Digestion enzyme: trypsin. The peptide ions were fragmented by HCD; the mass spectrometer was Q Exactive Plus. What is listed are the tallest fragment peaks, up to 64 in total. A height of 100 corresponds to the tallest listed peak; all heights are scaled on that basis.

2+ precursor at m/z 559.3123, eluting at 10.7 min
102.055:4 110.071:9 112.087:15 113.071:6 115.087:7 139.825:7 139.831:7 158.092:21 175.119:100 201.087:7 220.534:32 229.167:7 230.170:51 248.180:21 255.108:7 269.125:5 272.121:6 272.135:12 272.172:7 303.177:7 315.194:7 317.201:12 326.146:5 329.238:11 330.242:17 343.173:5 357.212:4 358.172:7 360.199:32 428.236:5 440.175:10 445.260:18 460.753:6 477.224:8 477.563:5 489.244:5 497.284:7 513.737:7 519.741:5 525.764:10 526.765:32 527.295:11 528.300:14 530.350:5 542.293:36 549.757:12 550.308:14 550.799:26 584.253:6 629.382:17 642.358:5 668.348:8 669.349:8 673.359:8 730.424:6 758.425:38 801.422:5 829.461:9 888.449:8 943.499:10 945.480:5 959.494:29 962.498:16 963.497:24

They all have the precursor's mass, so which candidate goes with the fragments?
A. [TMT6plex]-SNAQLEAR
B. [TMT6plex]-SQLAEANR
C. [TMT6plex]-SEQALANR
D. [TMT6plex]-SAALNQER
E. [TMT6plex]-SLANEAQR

B: [TMT6plex]-SQLAEANR. Totals of matched b and y ions: 4 for A, 11 for B, 7 for C, 4 for D and 5 for E.

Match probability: 0.99
Peak identities:
| m/z | ion |
|---|---|
| 102.055 | immonium E |
| 112.087 | immonium R-NH3 |
| 158.092 | y1-NH3 |
| 175.119 | y1 |
| 230.170 | whole tag |
| 272.121 | int AEA |
| 272.135 | y2-NH3 |
| 317.201 | b1 |
| 343.173 | y3-NH3 |
| 360.199 | y3 |
| 428.236 | b2-NH3 |
| 445.260 | b2 |
| 489.244 | y4 |
| 530.350 | a3 |
| 550.308 | precursor-H2O 2+ |
| 550.799 | precursor-NH3 2+ |
| 629.382 | b4 |
| 673.359 | y6 |
| 758.425 | b5 |
| 801.422 | y7 |
| 829.461 | b6 |
| 943.499 | b7 |